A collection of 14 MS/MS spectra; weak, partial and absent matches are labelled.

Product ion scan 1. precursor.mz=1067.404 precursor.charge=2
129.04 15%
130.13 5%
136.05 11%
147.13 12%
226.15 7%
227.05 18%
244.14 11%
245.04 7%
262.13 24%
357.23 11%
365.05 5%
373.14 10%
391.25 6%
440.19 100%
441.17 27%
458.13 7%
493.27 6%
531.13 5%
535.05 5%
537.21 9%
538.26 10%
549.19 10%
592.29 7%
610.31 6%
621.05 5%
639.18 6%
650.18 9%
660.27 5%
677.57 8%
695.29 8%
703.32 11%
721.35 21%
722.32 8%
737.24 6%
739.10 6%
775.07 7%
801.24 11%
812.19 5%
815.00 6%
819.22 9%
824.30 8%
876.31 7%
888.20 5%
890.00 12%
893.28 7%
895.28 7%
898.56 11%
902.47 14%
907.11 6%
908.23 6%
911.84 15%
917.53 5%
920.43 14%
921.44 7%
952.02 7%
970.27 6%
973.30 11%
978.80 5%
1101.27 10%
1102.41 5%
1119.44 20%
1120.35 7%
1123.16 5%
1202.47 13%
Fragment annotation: 147.13 y1, 262.13 y2, 391.25 y3, 549.19 y5, 737.24 y7, 824.30 y8, 244.14 b2, 357.23 b3, 538.26 b4, 129.04 y1-H2O, 373.14 y3-H2O, 893.28 y9-H3PO4, 973.30 y9-H2O, 1119.44 y11-H3PO4, 226.15 b2-H2O, 227.05 b2-NH3, 440.19 b4-H3PO4, 537.21 b5-H3PO4, 650.18 y6 or b11-H3PO4^2, 441.17 b4-H3PO4 M+1
Rank 1: SRLT[Phospho]PTT[Phospho]PES[Phospho]SSTGTEDK (low); SRLT[Phospho]PT[Phospho]TPES[Phospho]SSTGTEDK (very low); SRLT[Phospho]PTT[Phospho]PESS[Phospho]STGTEDK (very low); SRLT[Phospho]PTT[Phospho]PESSS[Phospho]TGTEDK (very low)
These differ only in where the modification sits.

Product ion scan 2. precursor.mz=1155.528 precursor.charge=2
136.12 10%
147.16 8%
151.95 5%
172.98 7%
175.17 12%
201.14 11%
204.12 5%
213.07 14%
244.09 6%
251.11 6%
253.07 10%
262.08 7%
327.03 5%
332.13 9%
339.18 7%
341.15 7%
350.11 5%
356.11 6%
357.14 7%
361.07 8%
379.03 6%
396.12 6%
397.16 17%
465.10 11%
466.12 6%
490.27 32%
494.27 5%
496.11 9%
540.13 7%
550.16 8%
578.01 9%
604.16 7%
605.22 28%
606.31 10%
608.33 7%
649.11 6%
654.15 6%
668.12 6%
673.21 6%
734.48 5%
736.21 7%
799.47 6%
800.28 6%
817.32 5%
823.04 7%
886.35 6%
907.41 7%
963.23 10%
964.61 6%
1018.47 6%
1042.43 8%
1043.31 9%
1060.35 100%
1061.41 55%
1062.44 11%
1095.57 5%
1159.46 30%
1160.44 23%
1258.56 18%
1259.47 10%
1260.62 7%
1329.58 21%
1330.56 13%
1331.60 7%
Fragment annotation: 175.17 y1, 262.08 y2, 361.07 y3, 490.27 y4, 605.22 y5, 1060.35 y10, 1159.46 y11, 1258.56 y12, 1329.58 y13, 201.14 b2, 244.09 y2-H2O, 1042.43 y10-H2O, 1043.31 y10-NH3, 350.11 b3-H2O, 357.14 b4-H3PO4, 736.21 b7-NH3, 172.98 a2, 963.23 y9 or b9-H2O, 606.31 y5 M+1, 1061.41 y10 M+1, 1160.44 y11 M+1, 1259.47 y12 M+1
Rank 1: SIS[Phospho]SSNPDLAVVPGSVDDEVSR (very low); SISSS[Phospho]NPDLAVVPGSVDDEVSR (very low); SISS[Phospho]SNPDLAVVPGSVDDEVSR (very low); S[Phospho]ISSSNPDLAVVPGSVDDEVSR (very low)
These differ only in where the modification sits.
Protein match: Dedicator of cytokinesis protein 6 (Dock6, Q8VDR9)

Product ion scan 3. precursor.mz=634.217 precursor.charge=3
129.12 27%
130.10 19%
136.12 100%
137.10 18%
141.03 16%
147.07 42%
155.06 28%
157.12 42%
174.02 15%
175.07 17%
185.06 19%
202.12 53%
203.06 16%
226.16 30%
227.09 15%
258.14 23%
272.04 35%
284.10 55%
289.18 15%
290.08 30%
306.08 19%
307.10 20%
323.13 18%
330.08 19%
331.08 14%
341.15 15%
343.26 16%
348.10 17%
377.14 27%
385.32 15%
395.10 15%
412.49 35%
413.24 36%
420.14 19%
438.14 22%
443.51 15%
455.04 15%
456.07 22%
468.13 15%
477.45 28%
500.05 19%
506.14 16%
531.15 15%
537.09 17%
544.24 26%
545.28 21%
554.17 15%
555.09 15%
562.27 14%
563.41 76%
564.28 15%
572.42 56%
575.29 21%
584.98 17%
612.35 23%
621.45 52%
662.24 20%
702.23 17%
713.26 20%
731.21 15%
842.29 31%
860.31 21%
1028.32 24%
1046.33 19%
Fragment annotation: 147.07 y1, 377.14 y3, 506.14 y4, 202.12 b2, 289.18 b3, 562.27 b6, 129.12 y1-H2O, 258.14 y2-H2O, 575.29 y5-H3PO4, 662.24 y6-H3PO4, 185.06 b2-NH3, 272.04 b3-NH3, 174.02 a2, 544.24 b6-H2O or y9-H3PO4^2, 621.45 y11-H3PO4^2 or y10^2
Rank 1: SNSSDAPGEES[Phospho]SS[Phospho]ETEK (low); SNSSDAPGEES[Phospho]S[Phospho]SETEK (very low); SNSSDAPGEESS[Phospho]S[Phospho]ETEK (very low)
These differ only in where the modification sits.
Protein match: Nucleolar RNA helicase 2 (Ddx21, Q9JIK5)

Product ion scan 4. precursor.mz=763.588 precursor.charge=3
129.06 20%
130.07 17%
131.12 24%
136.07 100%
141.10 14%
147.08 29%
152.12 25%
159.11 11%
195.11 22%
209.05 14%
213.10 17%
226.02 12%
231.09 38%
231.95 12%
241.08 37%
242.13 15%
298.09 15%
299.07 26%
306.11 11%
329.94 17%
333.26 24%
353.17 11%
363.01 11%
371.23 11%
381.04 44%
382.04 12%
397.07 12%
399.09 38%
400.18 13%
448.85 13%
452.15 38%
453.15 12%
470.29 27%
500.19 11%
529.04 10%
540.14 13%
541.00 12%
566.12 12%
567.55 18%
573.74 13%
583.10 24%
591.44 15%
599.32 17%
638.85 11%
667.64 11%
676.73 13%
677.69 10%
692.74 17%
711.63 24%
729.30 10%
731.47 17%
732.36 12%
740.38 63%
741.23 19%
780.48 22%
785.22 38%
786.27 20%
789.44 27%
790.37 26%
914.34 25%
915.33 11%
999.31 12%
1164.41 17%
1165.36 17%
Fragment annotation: none made
Rank 1: no reliable match

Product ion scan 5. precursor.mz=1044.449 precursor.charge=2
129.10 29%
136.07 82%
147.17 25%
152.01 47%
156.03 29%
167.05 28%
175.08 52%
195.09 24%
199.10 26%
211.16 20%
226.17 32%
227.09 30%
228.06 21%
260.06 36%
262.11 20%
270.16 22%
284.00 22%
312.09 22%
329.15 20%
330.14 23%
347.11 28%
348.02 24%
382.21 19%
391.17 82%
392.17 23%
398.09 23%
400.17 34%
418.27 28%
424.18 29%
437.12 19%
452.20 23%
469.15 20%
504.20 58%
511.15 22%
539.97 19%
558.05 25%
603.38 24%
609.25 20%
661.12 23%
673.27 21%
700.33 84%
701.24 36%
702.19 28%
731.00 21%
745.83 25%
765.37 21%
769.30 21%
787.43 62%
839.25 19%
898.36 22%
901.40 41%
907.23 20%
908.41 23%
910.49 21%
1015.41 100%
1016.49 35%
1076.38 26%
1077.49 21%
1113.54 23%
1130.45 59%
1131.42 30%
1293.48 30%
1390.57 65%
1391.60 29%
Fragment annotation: 175.08 y1, 391.17 y3, 504.20 y4, 603.38 y5, 700.33 y6, 787.43 y7, 901.40 y8, 1015.41 y9, 1130.45 y10, 1293.48 y11, 1390.57 y12, 769.30 y7-H2O, 400.17 b5-H2O, 136.07 Imm-Y, 392.17 y3 M+1, 701.24 y6 M+1, 1016.49 y9 M+1, 1131.42 y10 M+1, 1391.60 y12 M+1
Rank 1: ASSGDIS[Phospho]PYDNNSPVLSER (fairly high)
Elemental formula: C83H131N24O37P
Share of listed intensity explained: 46%
Protein match: Rho GTPase-activating protein 6 (Arhgap6, O54834)

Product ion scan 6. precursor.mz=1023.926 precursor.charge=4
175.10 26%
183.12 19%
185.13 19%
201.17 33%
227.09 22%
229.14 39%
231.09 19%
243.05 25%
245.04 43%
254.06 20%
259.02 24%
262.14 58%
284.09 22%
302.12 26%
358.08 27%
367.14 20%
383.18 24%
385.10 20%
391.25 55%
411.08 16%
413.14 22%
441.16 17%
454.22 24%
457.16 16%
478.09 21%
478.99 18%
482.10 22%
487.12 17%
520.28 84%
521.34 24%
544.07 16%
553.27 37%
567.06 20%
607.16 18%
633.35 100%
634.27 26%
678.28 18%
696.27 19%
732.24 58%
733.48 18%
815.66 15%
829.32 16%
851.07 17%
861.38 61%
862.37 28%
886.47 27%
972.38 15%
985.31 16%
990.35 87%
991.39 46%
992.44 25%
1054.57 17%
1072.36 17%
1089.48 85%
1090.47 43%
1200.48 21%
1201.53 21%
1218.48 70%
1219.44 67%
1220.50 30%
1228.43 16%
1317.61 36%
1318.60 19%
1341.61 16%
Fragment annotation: none made
Rank 1: none found

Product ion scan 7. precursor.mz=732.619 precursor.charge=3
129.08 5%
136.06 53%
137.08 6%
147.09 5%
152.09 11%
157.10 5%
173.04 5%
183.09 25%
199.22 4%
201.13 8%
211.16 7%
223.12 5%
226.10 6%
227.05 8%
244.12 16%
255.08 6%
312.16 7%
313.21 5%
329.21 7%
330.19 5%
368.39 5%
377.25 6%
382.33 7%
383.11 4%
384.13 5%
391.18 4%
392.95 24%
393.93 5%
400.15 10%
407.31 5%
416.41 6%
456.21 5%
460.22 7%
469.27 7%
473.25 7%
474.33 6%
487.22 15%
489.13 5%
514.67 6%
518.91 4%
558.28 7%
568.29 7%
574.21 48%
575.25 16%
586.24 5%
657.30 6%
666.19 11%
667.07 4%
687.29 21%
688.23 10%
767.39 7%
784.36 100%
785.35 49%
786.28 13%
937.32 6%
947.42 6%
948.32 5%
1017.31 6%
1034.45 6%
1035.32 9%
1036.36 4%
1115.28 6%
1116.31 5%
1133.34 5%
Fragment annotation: 329.21 y3, 487.22 y5, 244.12 y5^2, 574.21 y6, 687.29 y7, 784.36 y8, 947.42 y9, 1034.45 y10, 255.08 y2-NH3, 469.27 y5-H2O, 767.39 y8-NH3, 226.10 b2-H3PO4, 666.19 b6-H3PO4, 489.13 b9-H3PO4^2, 392.95 y8^2 or b3-H2O, 400.15 y4 or b4-H3PO4, 136.06 Imm-Y, 575.25 y6 M+1, 667.07 b6-H3PO4 M+1, 785.35 y8 M+1
Rank 1: S[Phospho]RSSS[Phospho]VGSS[Phospho]SSYPISSAGPR (very low); S[Phospho]RSSS[Phospho]VGS[Phospho]SSSYPISSAGPR (very low); SRSSS[Phospho]VGS[Phospho]SSS[Phospho]YPISSAGPR (very low); SRS[Phospho]SS[Phospho]VGSSSS[Phospho]YPISSAGPR (very low)
These differ only in where the modification sits.

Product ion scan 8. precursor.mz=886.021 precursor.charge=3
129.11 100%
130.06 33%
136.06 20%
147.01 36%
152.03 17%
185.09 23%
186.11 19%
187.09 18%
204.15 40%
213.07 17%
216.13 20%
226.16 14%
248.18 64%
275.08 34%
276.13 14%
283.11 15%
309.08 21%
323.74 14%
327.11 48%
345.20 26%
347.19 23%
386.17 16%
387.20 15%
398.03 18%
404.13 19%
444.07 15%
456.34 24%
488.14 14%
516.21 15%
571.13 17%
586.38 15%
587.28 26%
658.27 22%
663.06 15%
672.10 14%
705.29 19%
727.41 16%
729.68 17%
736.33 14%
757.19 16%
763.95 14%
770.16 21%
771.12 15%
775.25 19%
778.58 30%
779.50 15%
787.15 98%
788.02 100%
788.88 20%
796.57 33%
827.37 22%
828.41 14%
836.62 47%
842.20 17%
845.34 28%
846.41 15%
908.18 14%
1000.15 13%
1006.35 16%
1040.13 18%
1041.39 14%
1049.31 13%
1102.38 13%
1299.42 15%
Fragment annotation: 147.01 y1, 248.18 y2, 347.19 y3, 705.29 y6, 729.68 y12^2, 787.15 y13^2, 345.20 b3, 129.11 y1-H2O, 845.34 y8-H3PO4, 213.07 b2-H2O, 327.11 b3-H2O, 444.07 b4 or y11^3, 846.41 y8-H3PO4 M+1
Rank 1: ETNVS[Phospho]KEDTDQEEKAS[Phospho]NEDVTK (low); ETNVSKEDT[Phospho]DQEEKAS[Phospho]NEDVTK (low)
These differ only in where the modification sits.
Protein match: PC4 and SFRS1-interacting protein (Psip1, Q99JF8)

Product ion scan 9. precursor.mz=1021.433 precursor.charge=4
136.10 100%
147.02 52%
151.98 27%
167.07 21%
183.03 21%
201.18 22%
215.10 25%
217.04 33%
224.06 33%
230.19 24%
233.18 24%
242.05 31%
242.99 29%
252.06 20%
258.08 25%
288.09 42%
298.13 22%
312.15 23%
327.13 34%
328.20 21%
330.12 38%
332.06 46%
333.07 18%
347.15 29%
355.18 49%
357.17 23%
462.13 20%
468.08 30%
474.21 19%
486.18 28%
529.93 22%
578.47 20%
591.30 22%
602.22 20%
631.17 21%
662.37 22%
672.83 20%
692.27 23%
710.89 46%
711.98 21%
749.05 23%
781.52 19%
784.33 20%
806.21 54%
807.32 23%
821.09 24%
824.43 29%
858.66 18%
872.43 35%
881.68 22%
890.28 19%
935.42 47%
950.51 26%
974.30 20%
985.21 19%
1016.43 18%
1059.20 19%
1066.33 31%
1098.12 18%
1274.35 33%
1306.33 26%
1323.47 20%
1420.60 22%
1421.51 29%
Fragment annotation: none made
Rank 1: no reliable match

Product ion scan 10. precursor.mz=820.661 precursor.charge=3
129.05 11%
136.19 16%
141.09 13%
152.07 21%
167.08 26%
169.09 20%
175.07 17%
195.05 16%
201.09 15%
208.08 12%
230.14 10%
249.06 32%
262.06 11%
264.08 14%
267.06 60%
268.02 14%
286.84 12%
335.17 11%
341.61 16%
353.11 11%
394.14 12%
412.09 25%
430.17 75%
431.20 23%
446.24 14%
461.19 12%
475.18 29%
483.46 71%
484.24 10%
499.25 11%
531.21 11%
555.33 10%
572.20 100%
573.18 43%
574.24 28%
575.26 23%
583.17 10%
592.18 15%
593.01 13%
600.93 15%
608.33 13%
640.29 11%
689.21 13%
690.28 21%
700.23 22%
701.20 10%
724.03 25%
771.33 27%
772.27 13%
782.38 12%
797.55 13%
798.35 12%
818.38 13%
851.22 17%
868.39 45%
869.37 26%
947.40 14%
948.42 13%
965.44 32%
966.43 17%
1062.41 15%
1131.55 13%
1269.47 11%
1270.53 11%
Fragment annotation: 175.07 y1, 262.06 y2, 475.18 y5, 572.20 y6, 700.23 y7, 771.33 y8, 868.39 y9, 965.44 y10, 267.06 b2, 430.17 b3, 264.08 b4^2, 947.40 y10-H2O, 1131.55 y12-H3PO4, 249.06 b2-H2O, 412.09 b3-H2O, 483.46 y10^2 or b9-H3PO4^2, 431.20 b3 M+1, 573.18 y6 M+1, 701.20 y7 M+1, 772.27 y8 M+1, 869.37 y9 M+1, 966.43 y10 M+1
Rank 1: EHYPVSS[Phospho]PSS[Phospho]PS[Phospho]PPAQPGGVSR (very low); EHYPVSS[Phospho]PS[Phospho]S[Phospho]PSPPAQPGGVSR (very low); EHYPVS[Phospho]SPSS[Phospho]PS[Phospho]PPAQPGGVSR (very low); EHYPVS[Phospho]SPS[Phospho]S[Phospho]PSPPAQPGGVSR (very low)
These differ only in where the modification sits.

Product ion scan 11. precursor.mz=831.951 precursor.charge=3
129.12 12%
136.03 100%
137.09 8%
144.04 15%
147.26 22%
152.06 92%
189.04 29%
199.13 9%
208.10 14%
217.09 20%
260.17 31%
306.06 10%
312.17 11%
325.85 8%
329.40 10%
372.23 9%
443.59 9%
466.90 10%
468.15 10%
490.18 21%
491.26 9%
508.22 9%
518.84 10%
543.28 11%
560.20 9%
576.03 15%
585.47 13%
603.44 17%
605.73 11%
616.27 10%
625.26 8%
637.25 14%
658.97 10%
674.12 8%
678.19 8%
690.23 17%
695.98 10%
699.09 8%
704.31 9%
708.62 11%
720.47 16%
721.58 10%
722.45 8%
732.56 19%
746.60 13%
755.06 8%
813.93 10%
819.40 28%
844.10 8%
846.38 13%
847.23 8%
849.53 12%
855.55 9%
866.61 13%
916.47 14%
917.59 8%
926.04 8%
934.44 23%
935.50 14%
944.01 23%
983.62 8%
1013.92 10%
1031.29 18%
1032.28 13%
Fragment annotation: 147.26 y1, 260.17 y2, 490.18 y4, 603.44 y5, 819.40 y7, 934.44 y8, 755.06 y13^2, 217.09 b2, 129.12 y1-H2O, 372.23 y3-NH3, 199.13 b2-H2O, 189.04 a2, 732.56 y6 or b11^2, 1031.29 b9-H3PO4 or y9, 136.03 Imm-Y, 491.26 y4 M+1, 935.50 y8 M+1
Rank 1: DTYS[Phospho]DRS[Phospho]GSS[Phospho]S[Phospho]PDSEITELK (very low); DTYS[Phospho]DRS[Phospho]GS[Phospho]SS[Phospho]PDSEITELK (very low); DTYS[Phospho]DRSGS[Phospho]S[Phospho]S[Phospho]PDSEITELK (very low); DTYSDRS[Phospho]GS[Phospho]S[Phospho]S[Phospho]PDSEITELK (very low)
These differ only in where the modification sits.

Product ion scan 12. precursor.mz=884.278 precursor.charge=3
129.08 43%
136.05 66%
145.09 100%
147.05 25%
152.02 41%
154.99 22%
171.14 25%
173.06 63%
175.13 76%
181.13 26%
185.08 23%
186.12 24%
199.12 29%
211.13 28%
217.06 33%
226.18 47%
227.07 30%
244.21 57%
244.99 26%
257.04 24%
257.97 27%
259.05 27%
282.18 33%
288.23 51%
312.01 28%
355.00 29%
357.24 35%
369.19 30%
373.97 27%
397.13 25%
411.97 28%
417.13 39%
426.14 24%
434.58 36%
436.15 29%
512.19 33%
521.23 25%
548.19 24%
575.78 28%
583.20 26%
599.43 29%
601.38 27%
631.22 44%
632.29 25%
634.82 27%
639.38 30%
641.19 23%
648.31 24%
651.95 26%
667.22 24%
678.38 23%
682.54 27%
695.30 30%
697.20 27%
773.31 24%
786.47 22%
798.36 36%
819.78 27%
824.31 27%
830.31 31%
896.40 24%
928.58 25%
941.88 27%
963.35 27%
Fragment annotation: none made
Rank 1: not identified

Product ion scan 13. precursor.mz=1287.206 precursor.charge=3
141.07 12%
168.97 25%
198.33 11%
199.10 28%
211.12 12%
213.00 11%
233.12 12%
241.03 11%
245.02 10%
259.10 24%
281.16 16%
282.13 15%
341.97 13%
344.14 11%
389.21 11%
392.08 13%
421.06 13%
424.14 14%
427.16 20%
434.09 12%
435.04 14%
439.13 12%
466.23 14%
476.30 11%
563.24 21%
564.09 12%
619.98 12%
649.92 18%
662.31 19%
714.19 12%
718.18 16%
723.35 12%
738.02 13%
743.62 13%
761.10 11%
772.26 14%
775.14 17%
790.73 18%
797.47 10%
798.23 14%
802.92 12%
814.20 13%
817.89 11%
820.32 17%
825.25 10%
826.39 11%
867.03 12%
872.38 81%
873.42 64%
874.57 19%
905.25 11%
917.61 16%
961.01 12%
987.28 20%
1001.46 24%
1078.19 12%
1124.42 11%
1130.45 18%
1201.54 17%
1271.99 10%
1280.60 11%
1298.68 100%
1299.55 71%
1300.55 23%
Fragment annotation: none made
Rank 1: unknown

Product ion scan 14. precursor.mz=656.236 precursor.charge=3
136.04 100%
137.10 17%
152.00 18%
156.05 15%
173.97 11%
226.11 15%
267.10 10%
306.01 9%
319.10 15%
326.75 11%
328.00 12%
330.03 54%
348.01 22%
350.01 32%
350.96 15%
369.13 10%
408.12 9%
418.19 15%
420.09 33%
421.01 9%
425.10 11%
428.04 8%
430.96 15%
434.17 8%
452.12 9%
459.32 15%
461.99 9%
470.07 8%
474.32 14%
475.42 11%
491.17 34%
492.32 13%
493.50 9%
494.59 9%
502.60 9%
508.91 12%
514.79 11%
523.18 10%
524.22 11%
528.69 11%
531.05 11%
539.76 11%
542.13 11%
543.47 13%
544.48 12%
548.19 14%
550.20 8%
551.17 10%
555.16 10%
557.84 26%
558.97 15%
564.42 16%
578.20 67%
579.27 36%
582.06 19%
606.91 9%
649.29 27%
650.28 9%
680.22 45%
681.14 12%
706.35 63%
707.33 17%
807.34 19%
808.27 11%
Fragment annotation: 319.10 y3, 420.09 y4, 491.17 y5, 578.20 y6, 649.29 y7, 706.35 y8, 807.34 y9, 425.10 b3, 226.11 b2-H3PO4, 306.01 b2-H2O, 408.12 b3-NH3, 551.17 b5-H3PO4, 680.22 b6-H3PO4, 421.01 y4 M+1, 492.32 y5 M+1, 650.28 y7 M+1, 681.14 b6-H3PO4 M+1, 707.33 y8 M+1, 808.27 y9 M+1
Rank 1: S[Phospho]RTGS[Phospho]ESS[Phospho]QTGASATSGR (very low); S[Phospho]RTGS[Phospho]ES[Phospho]SQTGASATSGR (very low); S[Phospho]RTGSES[Phospho]S[Phospho]QTGASATSGR (very low); S[Phospho]RT[Phospho]GSESS[Phospho]QTGASATSGR (very low)
These differ only in where the modification sits.

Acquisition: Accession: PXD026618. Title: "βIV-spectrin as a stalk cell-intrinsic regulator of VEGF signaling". Sample organism: Mus musculus. The peptides were measured on Orbitrap Fusion Lumos. MS2 resolution: low (0.5 m/z tolerance).